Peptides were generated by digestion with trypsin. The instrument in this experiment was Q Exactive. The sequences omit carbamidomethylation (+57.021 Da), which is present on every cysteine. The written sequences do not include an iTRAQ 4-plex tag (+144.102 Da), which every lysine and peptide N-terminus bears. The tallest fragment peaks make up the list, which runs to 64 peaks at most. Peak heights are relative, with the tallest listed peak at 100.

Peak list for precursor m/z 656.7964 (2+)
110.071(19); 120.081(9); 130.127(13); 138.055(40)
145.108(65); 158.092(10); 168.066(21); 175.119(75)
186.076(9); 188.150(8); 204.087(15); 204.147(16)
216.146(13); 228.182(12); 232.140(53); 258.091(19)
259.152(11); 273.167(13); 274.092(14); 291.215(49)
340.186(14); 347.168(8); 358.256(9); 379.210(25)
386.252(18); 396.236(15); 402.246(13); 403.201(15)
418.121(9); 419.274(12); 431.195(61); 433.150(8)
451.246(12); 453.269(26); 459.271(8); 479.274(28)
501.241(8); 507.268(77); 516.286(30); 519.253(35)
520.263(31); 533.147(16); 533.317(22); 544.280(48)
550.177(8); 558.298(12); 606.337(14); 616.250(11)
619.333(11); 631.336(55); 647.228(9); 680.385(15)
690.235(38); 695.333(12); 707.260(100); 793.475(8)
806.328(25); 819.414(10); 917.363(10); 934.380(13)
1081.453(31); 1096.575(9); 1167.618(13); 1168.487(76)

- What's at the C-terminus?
  Arginine (R)

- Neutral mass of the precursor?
  Taking the proton mass 1.00728 off the m/z and then multiplying by 2 gives 1311.578 Da.

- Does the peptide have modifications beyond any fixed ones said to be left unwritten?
  No modification to report.

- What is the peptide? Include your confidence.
  SFQVPCCDR (very strong, 99%)

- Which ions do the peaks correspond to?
  120.081 is imm. F; 145.108 is intact tag; 158.092 is y1-NH3; 175.119 is y1; 204.147 is a1; 232.140 is b1; 379.210 is b2; 418.121 is int PCC; 433.150 is y3-NH3; 479.274 is a3; 507.268 is b3; 533.147 is int PCCD; 606.337 is b4; 690.235 is y5-NH3; 707.260 is y5; 806.328 is y6; 917.363 is y7-NH3; 934.380 is y7; 1081.453 is y8

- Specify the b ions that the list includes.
  b1, b2, b3 and b4.